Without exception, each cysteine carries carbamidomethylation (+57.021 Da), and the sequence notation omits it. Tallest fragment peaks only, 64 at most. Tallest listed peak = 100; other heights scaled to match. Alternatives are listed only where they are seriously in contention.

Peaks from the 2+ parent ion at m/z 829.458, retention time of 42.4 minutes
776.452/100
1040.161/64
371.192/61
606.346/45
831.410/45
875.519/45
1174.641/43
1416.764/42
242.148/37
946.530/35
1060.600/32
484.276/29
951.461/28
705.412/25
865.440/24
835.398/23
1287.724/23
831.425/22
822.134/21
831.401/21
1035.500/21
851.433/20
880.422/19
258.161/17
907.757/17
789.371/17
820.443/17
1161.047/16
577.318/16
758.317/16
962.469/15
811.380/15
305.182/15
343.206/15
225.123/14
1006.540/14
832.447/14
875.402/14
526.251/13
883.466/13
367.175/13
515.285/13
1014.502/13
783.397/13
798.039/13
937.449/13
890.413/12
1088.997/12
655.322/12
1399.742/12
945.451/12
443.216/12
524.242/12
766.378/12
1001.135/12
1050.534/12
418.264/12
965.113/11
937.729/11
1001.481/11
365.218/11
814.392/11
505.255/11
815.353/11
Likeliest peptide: LQELNNAVAVSTLTGK, 0.99
Modified residues: none; Theoretical neutral mass: 1656.9046 Da; Share of listed intensity explained: 43%; Bonds covered: 10 of 15; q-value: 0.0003; Measured neutral mass: 1656.901 Da; Residues the ladder does not order: L1-Q2, N6-A7, S11-T12, T14-K16
Peak identities: y8 776.452 | b3 371.192 | y6 606.346 | y9 875.519 | y12 1174.641 | y14 1416.764 | b2 242.148 | y11 1060.600 | b4 484.276 | y7 705.412 | b8-17 865.440 | y13 1287.724 | y3 305.182 | b2-17 225.123 | b7 783.397 | y14-17 1399.742 | b7-17 766.378 | y4 418.264

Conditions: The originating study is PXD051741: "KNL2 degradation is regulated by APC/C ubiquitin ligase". This sample is of Arabidopsis thaliana origin. Recorded for this sample: extract: IgG bead affinity purification, in-gel tryptic digest. Digestion was done with trypsin. The mass spectrometer was maXis.